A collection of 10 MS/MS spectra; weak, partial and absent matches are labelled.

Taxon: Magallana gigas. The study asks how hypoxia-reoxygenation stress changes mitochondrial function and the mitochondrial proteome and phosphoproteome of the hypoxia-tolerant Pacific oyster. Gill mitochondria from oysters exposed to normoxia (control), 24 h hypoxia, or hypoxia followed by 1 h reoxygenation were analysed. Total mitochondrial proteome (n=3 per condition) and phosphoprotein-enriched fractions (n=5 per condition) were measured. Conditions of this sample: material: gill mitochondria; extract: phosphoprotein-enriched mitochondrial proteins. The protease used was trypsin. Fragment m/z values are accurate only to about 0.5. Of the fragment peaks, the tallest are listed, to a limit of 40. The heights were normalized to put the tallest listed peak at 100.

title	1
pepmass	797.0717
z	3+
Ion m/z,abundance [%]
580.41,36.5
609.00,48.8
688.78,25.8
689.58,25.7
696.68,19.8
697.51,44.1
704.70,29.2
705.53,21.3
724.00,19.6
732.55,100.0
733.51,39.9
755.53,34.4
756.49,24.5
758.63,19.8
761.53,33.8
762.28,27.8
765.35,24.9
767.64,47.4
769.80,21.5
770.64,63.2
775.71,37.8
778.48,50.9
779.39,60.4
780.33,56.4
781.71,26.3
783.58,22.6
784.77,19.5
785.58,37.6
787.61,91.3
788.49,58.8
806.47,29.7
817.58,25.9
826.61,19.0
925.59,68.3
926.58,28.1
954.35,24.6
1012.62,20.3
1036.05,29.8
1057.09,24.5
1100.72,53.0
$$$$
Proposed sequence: no peptide assigned
Neutral mass: 2388.193 Da

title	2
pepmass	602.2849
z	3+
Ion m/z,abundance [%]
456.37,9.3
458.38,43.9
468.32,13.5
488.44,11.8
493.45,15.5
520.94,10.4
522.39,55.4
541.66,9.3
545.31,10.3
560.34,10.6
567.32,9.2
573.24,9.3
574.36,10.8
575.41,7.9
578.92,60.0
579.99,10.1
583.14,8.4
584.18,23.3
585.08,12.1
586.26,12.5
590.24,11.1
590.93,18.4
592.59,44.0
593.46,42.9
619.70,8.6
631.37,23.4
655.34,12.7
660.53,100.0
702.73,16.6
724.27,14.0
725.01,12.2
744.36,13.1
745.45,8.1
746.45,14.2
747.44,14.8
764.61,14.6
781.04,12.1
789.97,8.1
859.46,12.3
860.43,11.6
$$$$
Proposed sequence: EDLQYIQGERDPEGR (near certain)
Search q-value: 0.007 | Taxon: Magallana gigas | Neutral mass: 1803.833 Da | Order not fixed by the main ion series: E1-D2, Q7-R10, D11-R15
Ion assignments:
mz,ion
660.53,y11++
578.92,y10++
522.39,y9++
458.38,y4 or y8++
724.27,y12++
744.36,b6-H2O
781.04,y13++
573.24,y5
745.45,b6-H2O 13C

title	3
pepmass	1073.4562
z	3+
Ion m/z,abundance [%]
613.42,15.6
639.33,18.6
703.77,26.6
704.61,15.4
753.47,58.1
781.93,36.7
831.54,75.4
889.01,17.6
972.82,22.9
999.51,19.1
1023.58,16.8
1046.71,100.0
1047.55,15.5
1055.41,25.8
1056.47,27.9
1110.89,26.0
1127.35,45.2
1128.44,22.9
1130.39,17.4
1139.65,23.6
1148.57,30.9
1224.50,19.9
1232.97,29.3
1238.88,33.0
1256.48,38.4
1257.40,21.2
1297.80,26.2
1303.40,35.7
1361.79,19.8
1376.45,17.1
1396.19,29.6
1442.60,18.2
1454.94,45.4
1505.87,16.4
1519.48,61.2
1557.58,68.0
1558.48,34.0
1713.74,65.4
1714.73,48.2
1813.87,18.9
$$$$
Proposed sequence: EDLAALEKDYEEVGVDSVEAGEDEEGEEY (toss-up) or EDLAALEKDYEEVGVDSVEGAEDEEGEEY (long shot) or EDLAALEKDYEEVGVDSVEGEGEEEGEEY (long shot)
Neutral mass: 3217.347 Da
Ion assignments for the leading candidate:
mz,ion
1046.71,b19++
831.54,b15++
1557.58,y14
1713.74,y16
1519.48,b28++
753.47,b13++
1714.73,y16 13C
1454.94,b27++
1127.35,y10
1256.48,y11
781.93,b14++
1303.40,y23++
1558.48,y14 13C
1238.88,y22++
1148.57,b10
1232.97,b23++
1056.47,y9
703.77,b12++
1110.89,b21++
1128.44,y10 13C
1257.40,y11 13C
1361.79,b25++
999.51,y8
639.33,b11++
1442.60,y13
889.01,b16++
1505.87,b13
613.42,b6

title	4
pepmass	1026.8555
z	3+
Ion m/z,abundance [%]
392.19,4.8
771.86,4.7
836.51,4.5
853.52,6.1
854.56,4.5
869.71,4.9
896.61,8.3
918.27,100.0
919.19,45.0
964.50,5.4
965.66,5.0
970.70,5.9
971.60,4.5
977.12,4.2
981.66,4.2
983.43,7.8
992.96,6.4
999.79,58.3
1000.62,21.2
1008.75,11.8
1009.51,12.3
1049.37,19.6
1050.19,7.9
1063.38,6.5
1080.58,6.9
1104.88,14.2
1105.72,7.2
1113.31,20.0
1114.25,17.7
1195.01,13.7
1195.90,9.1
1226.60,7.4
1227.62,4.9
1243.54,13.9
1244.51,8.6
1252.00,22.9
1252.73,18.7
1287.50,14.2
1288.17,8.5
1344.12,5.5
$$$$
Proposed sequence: no reliable match
Neutral mass: 3077.545 Da

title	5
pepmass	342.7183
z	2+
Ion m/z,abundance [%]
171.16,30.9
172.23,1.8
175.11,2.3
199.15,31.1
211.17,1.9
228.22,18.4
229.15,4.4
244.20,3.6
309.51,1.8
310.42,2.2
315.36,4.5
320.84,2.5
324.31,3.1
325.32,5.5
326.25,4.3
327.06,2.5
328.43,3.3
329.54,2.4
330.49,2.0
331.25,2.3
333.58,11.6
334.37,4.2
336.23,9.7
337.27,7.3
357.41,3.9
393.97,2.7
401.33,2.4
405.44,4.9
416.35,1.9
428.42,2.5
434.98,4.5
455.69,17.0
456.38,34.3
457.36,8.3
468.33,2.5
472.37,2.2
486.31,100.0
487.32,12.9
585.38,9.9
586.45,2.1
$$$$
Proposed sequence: unidentified
Neutral mass: 683.422 Da

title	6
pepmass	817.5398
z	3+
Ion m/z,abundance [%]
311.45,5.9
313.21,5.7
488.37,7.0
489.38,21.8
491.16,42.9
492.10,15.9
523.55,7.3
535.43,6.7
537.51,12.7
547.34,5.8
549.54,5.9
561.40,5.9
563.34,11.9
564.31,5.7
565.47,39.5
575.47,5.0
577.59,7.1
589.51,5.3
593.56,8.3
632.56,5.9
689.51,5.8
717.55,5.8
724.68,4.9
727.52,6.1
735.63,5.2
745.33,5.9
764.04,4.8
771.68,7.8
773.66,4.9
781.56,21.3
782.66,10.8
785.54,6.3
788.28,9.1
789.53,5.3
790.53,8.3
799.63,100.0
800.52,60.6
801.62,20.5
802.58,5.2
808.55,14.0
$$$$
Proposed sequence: unknown
Neutral mass: 2449.598 Da

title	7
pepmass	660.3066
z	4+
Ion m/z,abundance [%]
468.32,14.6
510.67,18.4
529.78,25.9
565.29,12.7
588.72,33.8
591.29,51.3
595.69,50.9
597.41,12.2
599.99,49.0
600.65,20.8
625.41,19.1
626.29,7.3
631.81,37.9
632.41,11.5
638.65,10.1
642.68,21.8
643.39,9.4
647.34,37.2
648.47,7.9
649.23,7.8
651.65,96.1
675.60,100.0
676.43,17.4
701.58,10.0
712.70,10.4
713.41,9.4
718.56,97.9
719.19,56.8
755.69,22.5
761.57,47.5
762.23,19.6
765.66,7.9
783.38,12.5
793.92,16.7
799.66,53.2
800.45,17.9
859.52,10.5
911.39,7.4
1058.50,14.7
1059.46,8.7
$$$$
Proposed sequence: GGEPSPDDYEKLYFKAEFTAMDK (toss-up)
Neutral mass: 2637.197 Da
Ion assignments:
mz,ion
675.60,y11++
599.99,b16+++
588.72,b11++
565.29,y5

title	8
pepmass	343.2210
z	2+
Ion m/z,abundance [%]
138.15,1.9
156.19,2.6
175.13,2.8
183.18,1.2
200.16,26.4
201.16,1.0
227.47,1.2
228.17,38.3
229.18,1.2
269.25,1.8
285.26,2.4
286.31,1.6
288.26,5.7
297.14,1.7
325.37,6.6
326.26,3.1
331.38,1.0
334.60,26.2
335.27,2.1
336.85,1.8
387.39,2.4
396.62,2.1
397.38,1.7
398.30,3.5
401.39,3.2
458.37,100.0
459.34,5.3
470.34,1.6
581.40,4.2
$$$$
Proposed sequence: none found
Neutral mass: 684.427 Da

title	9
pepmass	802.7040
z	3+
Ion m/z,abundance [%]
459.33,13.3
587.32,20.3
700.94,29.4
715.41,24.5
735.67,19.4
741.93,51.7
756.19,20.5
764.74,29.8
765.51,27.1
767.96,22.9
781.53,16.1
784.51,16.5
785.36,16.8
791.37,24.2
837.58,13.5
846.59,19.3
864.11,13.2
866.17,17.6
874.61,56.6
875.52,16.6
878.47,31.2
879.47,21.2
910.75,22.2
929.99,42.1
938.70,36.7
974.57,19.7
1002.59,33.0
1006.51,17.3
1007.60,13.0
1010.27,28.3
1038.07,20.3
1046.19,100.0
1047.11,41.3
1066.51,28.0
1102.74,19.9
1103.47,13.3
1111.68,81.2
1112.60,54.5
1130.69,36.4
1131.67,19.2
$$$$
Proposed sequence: unidentified
Neutral mass: 2405.090 Da

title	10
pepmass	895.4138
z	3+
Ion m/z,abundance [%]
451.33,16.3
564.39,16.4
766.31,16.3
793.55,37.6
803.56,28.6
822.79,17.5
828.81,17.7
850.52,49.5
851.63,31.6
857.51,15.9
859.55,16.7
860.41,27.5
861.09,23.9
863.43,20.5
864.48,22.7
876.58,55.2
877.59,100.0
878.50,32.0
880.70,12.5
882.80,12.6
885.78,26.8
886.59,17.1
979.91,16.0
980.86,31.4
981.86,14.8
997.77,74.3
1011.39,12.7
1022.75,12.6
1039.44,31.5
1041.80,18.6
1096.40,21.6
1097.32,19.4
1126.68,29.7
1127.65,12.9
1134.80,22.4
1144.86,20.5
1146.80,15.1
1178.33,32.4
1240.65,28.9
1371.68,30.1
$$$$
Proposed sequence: none found
Neutral mass: 2683.220 Da